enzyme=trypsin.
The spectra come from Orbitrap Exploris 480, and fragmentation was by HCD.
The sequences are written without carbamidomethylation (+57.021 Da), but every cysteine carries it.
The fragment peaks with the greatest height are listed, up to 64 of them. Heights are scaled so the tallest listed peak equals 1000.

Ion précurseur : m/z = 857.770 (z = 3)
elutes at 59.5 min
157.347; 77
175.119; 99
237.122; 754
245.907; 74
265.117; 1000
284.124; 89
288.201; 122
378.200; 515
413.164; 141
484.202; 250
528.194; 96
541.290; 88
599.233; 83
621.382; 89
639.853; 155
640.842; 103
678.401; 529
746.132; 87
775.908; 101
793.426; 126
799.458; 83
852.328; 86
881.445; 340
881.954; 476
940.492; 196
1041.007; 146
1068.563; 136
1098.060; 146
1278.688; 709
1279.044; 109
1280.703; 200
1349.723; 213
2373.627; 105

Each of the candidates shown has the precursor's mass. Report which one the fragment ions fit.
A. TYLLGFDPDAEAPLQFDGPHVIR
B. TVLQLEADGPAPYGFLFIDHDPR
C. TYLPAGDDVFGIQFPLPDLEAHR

Chosen: A (TYLLGFDPDAEAPLQFDGPHVIR).

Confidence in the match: 0.99
Interpreted peaks:
- 265.117: b2
- 237.122: a2
- 1278.688: y11
- 678.401: y6
- 378.200: b3
- 881.954: y16++ isotope
- 881.445: y16++
- 484.202: int(PDAEA)
- 1349.723: y12
- 940.492: y8
- 639.853: y11++
- 1041.007: y19++
- 413.164: int(PDAE)
- 793.426: y7
- 288.201: y2
- 175.119: y1
- 284.124: int(PDA)
- 621.382: y5